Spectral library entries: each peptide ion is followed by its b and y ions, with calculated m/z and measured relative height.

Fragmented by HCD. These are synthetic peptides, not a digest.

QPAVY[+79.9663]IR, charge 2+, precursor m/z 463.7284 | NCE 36
175.119	330	y1
288.203	160	y2
315.654	30	y4++
399.699	50	y6++
531.233	709	y3
630.301	360	y4
701.338	999	y5
752.338	20	b6
798.391	70	y6

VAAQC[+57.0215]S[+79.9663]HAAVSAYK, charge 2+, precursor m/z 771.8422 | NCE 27
147.113	270	y1
171.113	170	b2
242.150	100	b3
310.176	400	y2
370.208	120	b4
381.213	220	y3
468.245	699	y4
488.689	50	b9++
530.239	50	b5
567.314	190	y5
581.739	80	b11++
587.242	100	y10++
617.258	30	b12++
638.351	220	y6
651.271	90	y11++
686.789	999	y12++
709.388	180	y7
722.308	689	y13++
834.296	40	b7
846.447	110	y8
905.334	160	b8
976.371	250	b9
1013.445	90	y9
1162.471	40	b11
1173.476	120	y10
1233.508	110	b12
1372.572	40	y12
1396.572	90	b13

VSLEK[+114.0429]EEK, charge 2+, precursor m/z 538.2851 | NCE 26
147.113	110	y1
187.108	470	b2
276.155	130	y2
300.192	30	b3
388.693	20	y5++
405.198	90	y3
429.234	60	b4
445.235	599	y6++
488.751	490	y7++
647.336	390	y4
671.372	40	b5
776.378	679	y5
800.415	90	b6
889.463	969	y6
929.457	100	b7
976.495	999	y7

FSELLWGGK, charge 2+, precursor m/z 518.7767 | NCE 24
147.113	20	y1
204.134	40	y2
235.108	519	b2
261.156	240	y3
280.663	10	y5++
364.150	190	b3
401.727	10	y7++
445.243	30	y8++
447.235	410	y4
477.234	140	b4
560.319	430	y5
590.318	70	b5
673.403	460	y6
776.398	40	b6
802.446	999	y7
833.419	10	b7
889.478	799	y8

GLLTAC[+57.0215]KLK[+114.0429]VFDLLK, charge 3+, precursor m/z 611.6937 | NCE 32
147.113	270	y1
171.113	250	b2
187.144	90	y3++
260.197	150	y2
284.197	110	b3
373.281	120	y3
385.245	50	b4
488.308	70	y4
609.384	70	y9++
635.376	130	y5
689.400	310	y10++
724.918	529	y11++
734.445	150	y6
775.442	999	y12++
831.984	410	y13++
976.583	140	y7
1089.667	120	y8
1217.762	50	y9

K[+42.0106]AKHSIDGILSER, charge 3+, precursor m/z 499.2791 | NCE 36
175.119	280	y1
242.150	90	b2
252.642	20	y4++
254.156	80	b4++
297.672	280	b5++
304.162	60	y2
354.214	50	b6++
370.245	40	b3
391.194	500	y3
411.727	130	b7++
440.238	140	b8++
496.780	30	b9++
504.278	999	y4
507.304	50	b4
563.796	50	y10++
594.336	310	b5
617.362	120	y5
674.383	679	y6
707.420	60	b6
789.410	699	y7
822.447	40	b7
879.468	130	b8
902.494	60	y8
989.526	70	y9
992.552	40	b9

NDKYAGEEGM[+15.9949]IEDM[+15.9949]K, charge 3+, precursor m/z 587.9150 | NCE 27
147.113	130	y1
261.121	20	b4++
294.148	350	y2
326.155	100	y5++
358.172	310	b3
389.672	40	b7++
399.672	170	y6++
409.175	330	y3
428.183	150	y7++
454.193	70	b8++
482.704	110	b9++
492.704	50	y8++
521.235	290	b4
538.218	909	y4
556.222	120	b10++
557.226	60	y9++
585.736	100	y10++
592.273	260	b5
612.764	30	b11++
621.255	70	y11++
649.294	180	b6
651.302	999	y5
702.786	100	y12++
778.337	420	b7
798.337	200	y6
855.359	470	y7
907.379	170	b8
964.401	340	b9
984.401	150	y8
1111.436	240	b10
1170.465	30	y10
1241.502	30	y11

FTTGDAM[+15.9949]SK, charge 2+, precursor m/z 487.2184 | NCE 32
147.113	30	y1
234.145	100	y2
249.123	280	b2
363.160	60	y7++
381.180	90	y3
413.684	10	y8++
452.217	220	y4
567.244	120	y5
624.266	470	y6
725.313	999	y7
826.361	280	y8

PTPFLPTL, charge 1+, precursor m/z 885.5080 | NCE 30
199.108	320	b2
233.150	130	y2
296.160	80	b3
330.202	999	y3
443.229	709	b4
443.286	210	y4
556.313	689	b5
653.366	50	b6
687.408	270	y6
788.455	50	y7

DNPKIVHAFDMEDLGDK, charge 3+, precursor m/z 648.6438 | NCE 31
147.113	378	y1
262.140	178	y2
319.161	333	y3
402.722	422	b7++
432.245	843	y4
438.240	200	b8++
455.225	466	b4
511.775	600	b9++
535.229	89	y9++
547.272	333	y5
568.309	244	b5
569.288	289	b10++
639.277	822	y11++
667.377	200	b6
676.315	378	y6
688.811	378	y12++
699.330	511	b12++
745.353	688	y13++
756.843	200	b13++
804.436	133	b7
807.355	577	y7
809.401	222	y14++
857.927	178	y15++
914.949	311	y16++
922.382	999	y8
1069.451	800	y9
1140.488	688	y10
1277.547	111	y11

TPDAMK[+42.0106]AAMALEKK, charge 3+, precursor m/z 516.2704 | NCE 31
147.113	131	y1
199.108	131	b2
275.208	363	y2
294.689	81	y5++
314.135	61	b3
343.663	434	b6++
360.210	262	y6++
379.181	232	b7++
385.172	121	b4
395.728	111	y7++
404.250	202	y3
414.700	151	b8++
431.247	40	y8++
516.212	50	b5
517.334	383	y4
581.820	212	y10++
588.372	948	y5
617.338	202	y11++
674.852	555	y12++
686.318	272	b6
719.412	999	y6
723.378	525	y13++
757.355	424	b7
790.449	646	y7
828.392	293	b8
861.486	444	y8
1031.592	121	y9
1162.632	30	y10
1348.696	30	y12

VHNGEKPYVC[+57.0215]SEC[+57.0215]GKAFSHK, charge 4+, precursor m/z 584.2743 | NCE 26
147.113	111	y1
237.135	611	b2
351.178	111	b3
537.242	55	b5
557.254	222	y14+++
575.769	278	y10++
589.309	111	y5
655.784	166	y11++
661.973	166	y17+++
665.337	55	b6
699.988	999	y18+++
705.319	111	y12++
729.995	111	b19+++
745.674	55	y19+++
786.850	111	y13++
835.377	222	y14++

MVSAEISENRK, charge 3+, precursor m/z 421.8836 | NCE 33
147.113	180	y1
231.116	70	b2
317.169	50	y5++
373.711	50	y6++
389.185	40	b4
417.257	200	y3
438.233	60	y7++
473.751	70	y8++
517.267	110	y9++
546.299	170	y4
566.801	40	y10++
633.331	999	y5
746.416	519	y6
875.458	310	y7
946.495	90	y8
1033.527	90	y9